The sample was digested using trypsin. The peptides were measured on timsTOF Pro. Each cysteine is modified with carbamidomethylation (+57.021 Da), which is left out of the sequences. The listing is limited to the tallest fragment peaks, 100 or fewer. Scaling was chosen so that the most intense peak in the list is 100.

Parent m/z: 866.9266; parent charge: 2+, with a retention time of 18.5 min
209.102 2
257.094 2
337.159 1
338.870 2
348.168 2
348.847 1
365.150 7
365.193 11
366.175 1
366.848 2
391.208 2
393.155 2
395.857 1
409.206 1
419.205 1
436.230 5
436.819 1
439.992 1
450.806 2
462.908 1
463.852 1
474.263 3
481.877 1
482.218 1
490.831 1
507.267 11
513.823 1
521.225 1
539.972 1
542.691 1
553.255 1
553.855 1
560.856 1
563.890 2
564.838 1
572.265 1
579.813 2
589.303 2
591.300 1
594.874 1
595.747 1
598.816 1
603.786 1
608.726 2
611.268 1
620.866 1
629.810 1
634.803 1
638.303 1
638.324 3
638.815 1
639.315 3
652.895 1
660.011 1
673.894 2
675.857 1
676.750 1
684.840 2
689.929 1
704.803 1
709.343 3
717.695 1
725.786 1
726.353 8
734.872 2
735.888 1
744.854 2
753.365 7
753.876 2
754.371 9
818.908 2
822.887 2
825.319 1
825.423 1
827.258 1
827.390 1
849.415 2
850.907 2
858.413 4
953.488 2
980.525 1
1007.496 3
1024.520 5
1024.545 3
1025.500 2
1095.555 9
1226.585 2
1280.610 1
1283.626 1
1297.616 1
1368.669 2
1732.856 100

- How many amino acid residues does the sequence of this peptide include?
  16 amino acid residues.

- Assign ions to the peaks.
  - b3-NH3, 348.17
- b3, 365.19
- b4-NH3, 419.21
- b4, 436.23
- y4, 474.26
- b5, 507.27
- y5-NH3, 572.27
- y5, 589.30
- b6, 638.30
- y13²⁺, 684.84
- b7, 709.34
- y6, 726.35
- y14-NH3²⁺, 744.85
- y14²⁺, 753.37
- y7, 825.42
- precursor-NH3²⁺, 858.41
- y8, 953.49
- b10, 1007.50
- y9, 1024.52
- y10, 1095.56
- y11, 1226.59
- y12-NH3, 1280.61
- y12, 1297.62
- y13, 1368.67
- precursor, 1732.86

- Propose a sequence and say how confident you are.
  1. VQHAAMAAQVHDDIAR (confidence 0.99)

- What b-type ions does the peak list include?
  b3, b4, b5, b6, b7 and b10.

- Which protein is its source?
  Type I secretion protein CdzA, transmembrane ATPase/peptidase (cdzA, A0A0H3C646), residues 605 to 620.